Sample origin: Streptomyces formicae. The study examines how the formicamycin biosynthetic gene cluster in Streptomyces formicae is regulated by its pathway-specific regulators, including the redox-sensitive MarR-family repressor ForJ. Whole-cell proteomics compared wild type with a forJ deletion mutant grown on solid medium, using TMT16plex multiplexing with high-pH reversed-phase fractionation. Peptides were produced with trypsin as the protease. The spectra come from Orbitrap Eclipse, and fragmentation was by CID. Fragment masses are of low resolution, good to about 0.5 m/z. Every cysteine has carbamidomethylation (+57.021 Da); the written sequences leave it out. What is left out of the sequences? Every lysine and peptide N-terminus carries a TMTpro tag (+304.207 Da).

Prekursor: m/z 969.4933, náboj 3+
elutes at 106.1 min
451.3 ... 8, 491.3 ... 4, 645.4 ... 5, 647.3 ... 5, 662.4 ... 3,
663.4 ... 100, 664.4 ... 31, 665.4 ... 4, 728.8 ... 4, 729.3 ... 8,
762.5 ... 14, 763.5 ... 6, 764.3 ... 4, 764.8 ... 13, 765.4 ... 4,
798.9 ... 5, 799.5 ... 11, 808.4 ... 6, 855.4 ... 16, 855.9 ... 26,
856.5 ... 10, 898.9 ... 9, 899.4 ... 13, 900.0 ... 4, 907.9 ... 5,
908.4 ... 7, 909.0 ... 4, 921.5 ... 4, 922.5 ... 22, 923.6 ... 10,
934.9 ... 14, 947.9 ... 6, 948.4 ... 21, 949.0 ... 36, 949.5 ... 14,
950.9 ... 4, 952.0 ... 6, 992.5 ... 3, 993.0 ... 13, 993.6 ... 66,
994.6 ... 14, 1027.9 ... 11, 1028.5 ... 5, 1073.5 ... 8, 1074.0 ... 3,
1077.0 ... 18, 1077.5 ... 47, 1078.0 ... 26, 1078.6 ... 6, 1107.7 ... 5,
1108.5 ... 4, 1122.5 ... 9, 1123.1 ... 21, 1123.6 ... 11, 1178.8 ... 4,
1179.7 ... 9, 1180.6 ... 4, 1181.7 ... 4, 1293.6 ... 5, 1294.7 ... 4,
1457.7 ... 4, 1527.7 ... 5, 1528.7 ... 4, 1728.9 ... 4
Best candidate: GEPWFADWYASLSVACVPDK
Confidence: 99%
Modifications: only the fixed ones | Calculated mass: 2905.4606 Da | Mass error: -0.9 ppm | Intensity explained: 53% | Source protein: D-alanyl-D-alanine carboxypeptidase (KY5_3125c, A0A291Q9J2) | Neutral mass: 2905.458 Da | Residues whose order the peaks leave open: G1-E2, P3-F5, Y9-A10, S11-L12, P18-D19
Matched peaks:
mz,ion
663.4,y3
993.6,y6
664.4,y3 13C
922.5,y5
948.4,b14-H2O²⁺
855.4,b12-H2O²⁺
762.5,y4
994.6,y6 13C
993.0,b15²⁺
764.8,b10²⁺
923.6,y5 13C
1122.5,b17²⁺
898.9,b13-H2O²⁺
1179.7,y8
451.3,y1
763.5,y4 13C
1293.6,b8
907.9,b13²⁺
645.4,y3-H2O
1107.7,b7
1527.7,b10
921.5,b5
1180.6,y8 13C
1294.7,b8 13C
1528.7,b10 13C
1108.5,b7 13C
491.3,b2
992.5,b6